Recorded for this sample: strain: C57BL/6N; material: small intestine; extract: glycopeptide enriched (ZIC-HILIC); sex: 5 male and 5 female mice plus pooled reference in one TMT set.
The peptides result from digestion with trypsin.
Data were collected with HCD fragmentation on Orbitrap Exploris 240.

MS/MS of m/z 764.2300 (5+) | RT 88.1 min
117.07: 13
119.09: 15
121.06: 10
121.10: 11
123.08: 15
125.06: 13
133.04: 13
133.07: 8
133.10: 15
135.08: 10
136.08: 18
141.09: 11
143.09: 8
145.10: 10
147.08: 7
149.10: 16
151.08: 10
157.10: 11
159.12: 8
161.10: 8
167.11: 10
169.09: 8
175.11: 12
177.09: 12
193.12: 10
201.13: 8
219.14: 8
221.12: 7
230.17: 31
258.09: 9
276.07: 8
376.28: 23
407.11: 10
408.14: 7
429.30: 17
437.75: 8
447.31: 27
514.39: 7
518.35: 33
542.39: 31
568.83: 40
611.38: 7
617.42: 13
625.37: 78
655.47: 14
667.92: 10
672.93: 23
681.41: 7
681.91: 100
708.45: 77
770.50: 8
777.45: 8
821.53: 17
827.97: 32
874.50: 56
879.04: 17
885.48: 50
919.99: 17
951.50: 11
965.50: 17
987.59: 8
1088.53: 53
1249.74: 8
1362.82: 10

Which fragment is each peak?
y1 +K[TMT6plex] (376.28) | y2 +A (447.31) | y3 +A (518.35) | y4 +V (617.42) | y5 +C[Carbamidomethyl] (777.45) | y6 +P (874.50) | y6++ (437.75) | y7 +L (987.59) | y8++ +K[TMT6plex] (672.93) | y9++ +A (708.45) | y12++ +DLI (879.04) | b3 +[TMT6plex]-AK[TMT6plex]Y (821.53) | b5++ +WE (568.83) | b6 +L (1249.74) | b6++ (625.37) | b7 +I (1362.82) | b7++ (681.91) | b9++ +YE (827.97) | b10++ +D (885.48) | b11++ +C[Carbamidomethyl] (965.50) | b13++ +MD (1088.53) | y2-H2O (429.30) | internal PC[Carbamidomethyl] (258.09) | internal DC[Carbamidomethyl] (276.07) | internal DC[Carbamidomethyl]M (407.11) | internal YED (408.14) | internal IAK[TMT6plex] (542.39) | internal LIAK[TMT6plex] (655.47) | immonium C(cam) (133.04) | immonium Y (136.08) | tag ion (230.17)

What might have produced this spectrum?
[TMT6plex]-AK[TMT6plex]YWELIYEDC[Carbamidomethyl]MDLIAK[TMT6plex]LPC[Carbamidomethyl]VAAK[TMT6plex]
Est. probability: 0.99
Alternative assignments: none close

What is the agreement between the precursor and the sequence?
+7.8 ppm, based on a calculated m/z of 764.2241.

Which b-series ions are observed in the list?
b3, b5, b6, b7, b9, b10, b11 and b13.

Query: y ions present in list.
y1, y2, y3, y4, y5, y6, y7, y8, y9 and y12.